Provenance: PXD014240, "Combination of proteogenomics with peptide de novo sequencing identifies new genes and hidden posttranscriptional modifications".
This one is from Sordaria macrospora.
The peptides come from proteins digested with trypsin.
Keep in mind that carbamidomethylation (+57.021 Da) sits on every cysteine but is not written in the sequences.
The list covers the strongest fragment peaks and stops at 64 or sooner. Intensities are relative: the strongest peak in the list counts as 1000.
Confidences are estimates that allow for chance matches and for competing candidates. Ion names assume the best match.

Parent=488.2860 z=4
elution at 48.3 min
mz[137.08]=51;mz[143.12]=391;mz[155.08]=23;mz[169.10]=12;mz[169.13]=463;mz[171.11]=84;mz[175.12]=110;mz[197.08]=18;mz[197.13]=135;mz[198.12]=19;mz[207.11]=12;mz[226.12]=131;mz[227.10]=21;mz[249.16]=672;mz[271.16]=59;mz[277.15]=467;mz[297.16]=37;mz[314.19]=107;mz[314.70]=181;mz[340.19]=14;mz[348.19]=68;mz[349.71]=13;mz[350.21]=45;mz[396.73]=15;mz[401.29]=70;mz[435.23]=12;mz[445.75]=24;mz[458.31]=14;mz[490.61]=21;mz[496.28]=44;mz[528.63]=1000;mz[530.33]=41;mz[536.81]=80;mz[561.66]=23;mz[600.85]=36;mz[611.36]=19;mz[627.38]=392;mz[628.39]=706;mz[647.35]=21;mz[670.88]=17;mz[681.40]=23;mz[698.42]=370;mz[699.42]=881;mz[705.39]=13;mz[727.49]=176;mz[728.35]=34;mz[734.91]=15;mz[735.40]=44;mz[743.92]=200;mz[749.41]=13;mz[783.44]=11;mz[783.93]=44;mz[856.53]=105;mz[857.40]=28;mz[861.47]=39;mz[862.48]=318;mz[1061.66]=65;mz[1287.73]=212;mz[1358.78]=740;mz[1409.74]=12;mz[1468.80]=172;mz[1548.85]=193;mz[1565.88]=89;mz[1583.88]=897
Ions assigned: a2 = 143.12; internal-PV-CO = 169.13; b2 = 171.11; y1 = 175.12; internal-PV = 197.13; internal-PQ-CO = 198.12; internal-PQ = 226.12; internal-PQA = 297.16; y16++++ = 445.75; y4 = 458.31; y13+++ = 496.28; y14+++ = 528.63; y9++ = 536.81; y15+++ = 561.66; y10++ = 600.85; y12-H2O++ = 670.88; y6 = 727.49; y13-H2O++ = 734.91; y13-NH3++ = 735.40; y13++ = 743.92; y14-H2O++ = 783.44; y14-NH3++ = 783.93; y7 = 856.53; y11 = 1287.73; y12 = 1358.78; y14-H2O = 1565.88; y14 = 1583.88
Suggested sequence: GIPVPQASKTDELRALVR (very high, 99%)
Calculated mass: 1949.1058 Da; Mass error: +4.7 ppm; Explained intensity: 50%; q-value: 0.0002; Source protein: MSC1 protein (SMACR_07332, A0A8S8ZCX6); Protein positions: 348-365; Precursor neutral mass: 1949.115 Da; Residues the ladder does not order: G1-I2, T10-D11, L13-R14, A15-V17
Probably co-isolated: LYAPEILR (2+, m/z 487.79): b2 = 277.15; b3 = 348.19; y3 = 401.29; y4 = 530.33; y5 = 627.38; y6 = 698.42